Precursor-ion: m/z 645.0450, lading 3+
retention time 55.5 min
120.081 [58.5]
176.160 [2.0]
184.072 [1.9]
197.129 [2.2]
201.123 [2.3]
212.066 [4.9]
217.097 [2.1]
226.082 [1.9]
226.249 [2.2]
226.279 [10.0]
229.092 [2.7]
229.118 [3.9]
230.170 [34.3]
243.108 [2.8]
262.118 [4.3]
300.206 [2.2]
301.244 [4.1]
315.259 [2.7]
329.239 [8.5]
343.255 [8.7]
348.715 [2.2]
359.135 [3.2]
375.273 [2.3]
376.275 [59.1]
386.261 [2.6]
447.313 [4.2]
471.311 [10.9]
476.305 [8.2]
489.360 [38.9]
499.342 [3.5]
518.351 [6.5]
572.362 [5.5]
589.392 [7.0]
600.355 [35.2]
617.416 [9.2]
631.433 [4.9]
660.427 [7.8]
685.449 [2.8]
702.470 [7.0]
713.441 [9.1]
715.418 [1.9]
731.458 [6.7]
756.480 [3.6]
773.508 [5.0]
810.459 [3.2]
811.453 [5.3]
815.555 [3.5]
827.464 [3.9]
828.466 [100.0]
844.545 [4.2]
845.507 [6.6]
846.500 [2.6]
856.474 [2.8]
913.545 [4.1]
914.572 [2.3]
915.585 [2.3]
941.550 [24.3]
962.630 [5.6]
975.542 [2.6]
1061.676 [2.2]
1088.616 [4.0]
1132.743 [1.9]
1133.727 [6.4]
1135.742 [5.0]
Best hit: [TMT6plex]-LQEIDIFNNQLK[TMT6plex], very high
Elemental formula: C82[13C]8H147N19[15N]2O25
Calculated monoisotopic mass: 1932.1086 Da
Precursor error: +2.4 ppm
Matched intensity: 73%
Cleavages seen: 11 of 11
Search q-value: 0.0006
Source protein: Intersectin-1 (ITSN1, Q15811)
Precursor neutral mass: 1932.113 Da
Stretches of unproven order: none
Ions assigned:
imm F	120.081
internal ID-CO	201.123
internal NN	229.092
internal ID	229.118
whole tag	230.170
internal NQ	243.108
internal FN	262.118
a1	315.259
b1	343.255
y1	376.275
b2	471.311
y2	489.360
a3	572.362
b3	600.355
y3	617.416
a4	685.449
b4	713.441
y4	731.458
b5-H2O	810.459
b5	828.466
y5	845.507
b6	941.550
y6-NH3	975.542
b7	1088.616

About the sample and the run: Species: Homo sapiens. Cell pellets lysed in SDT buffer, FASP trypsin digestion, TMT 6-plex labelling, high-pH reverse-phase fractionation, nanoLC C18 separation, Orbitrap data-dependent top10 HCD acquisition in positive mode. Sample conditions: strain: SaOS-2; material: osteosarcoma cells; tmt mix: MST4 overexpression and empty vector control, three replicates each. The digesting enzyme was trypsin. Data were collected with HCD fragmentation on Orbitrap Fusion.